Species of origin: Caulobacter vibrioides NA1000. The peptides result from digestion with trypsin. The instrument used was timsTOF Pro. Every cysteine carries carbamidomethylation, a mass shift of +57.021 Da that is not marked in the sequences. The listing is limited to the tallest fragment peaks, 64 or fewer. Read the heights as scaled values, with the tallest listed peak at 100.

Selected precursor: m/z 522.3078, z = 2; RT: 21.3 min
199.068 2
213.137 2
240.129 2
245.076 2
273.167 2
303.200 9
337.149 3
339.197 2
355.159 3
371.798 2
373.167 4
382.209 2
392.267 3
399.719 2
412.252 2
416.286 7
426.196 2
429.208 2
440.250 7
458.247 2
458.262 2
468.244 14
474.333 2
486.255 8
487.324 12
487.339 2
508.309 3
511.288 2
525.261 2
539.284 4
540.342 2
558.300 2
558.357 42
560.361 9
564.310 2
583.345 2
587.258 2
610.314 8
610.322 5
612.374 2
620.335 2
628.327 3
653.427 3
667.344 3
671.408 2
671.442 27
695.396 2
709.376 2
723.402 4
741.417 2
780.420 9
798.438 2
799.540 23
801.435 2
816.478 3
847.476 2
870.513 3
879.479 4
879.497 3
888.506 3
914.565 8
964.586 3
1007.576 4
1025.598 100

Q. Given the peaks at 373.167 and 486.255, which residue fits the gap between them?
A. Subtraction gives 113.088, which matches the residue mass of leucine or isoleucine (L/I) (113.084).

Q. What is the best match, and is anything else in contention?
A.
#1 EDKIAAIGVK: 99%

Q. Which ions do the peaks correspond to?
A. b2+ (245.076), y3+ (303.200), b3-H2O+ (355.159), b3+ (373.167), b8++ (399.719), y4+ (416.286), b9-H2O++ (440.250), a4+ (458.262), b4-H2O+ (468.244), b4+ (486.255), y5+ (487.324), b5-H2O+ (539.284), y6+ (558.357), b6-H2O+ (610.322), b6+ (628.327), y7+ (671.442), b7-H2O+ (723.402), b7+ (741.417), b8-H2O+ (780.420), b8+ (798.438), y8+ (799.540), b9-H2O+ (879.497), y9+ (914.565)

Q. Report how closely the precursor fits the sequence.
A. The deviation from the calculated m/z of 522.3084 is -1.2 ppm.